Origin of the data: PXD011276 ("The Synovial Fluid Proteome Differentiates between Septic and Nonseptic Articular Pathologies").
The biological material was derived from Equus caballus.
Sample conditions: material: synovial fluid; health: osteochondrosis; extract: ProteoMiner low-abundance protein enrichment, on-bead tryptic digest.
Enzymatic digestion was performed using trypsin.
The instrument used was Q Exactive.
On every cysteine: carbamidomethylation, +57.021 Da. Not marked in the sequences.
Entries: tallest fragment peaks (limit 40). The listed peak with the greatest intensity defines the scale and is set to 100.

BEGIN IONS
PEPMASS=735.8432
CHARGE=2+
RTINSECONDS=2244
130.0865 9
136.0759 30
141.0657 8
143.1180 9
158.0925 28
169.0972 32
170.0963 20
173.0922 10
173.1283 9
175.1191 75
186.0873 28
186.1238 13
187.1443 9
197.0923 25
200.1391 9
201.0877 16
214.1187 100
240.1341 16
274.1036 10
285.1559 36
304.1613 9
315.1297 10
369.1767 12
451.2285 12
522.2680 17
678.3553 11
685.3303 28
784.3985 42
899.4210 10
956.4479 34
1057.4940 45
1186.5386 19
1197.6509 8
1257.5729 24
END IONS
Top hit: VNAETGDVYAFER [good, 90%]
Theoretical neutral mass: 1469.6787 Da | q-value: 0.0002 | Observed mass: 1469.672 Da | Order not shown by the fragments: V1-N2
Assigned peaks:
136.0759,imm Y
158.0925,y1-17
173.0922,int. AE-28
175.1191,y1
186.0873,int. NA
186.1238,a2
197.0923,b2-17
201.0877,int. AE
214.1187,b2
274.1036,int. TGD
285.1559,b3
304.1613,y2
315.1297,int. NAE
451.2285,y3
522.2680,y4
685.3303,y5
784.3985,y6
899.4210,y7
956.4479,y8
1057.4940,y9
1186.5386,y10
1257.5729,y11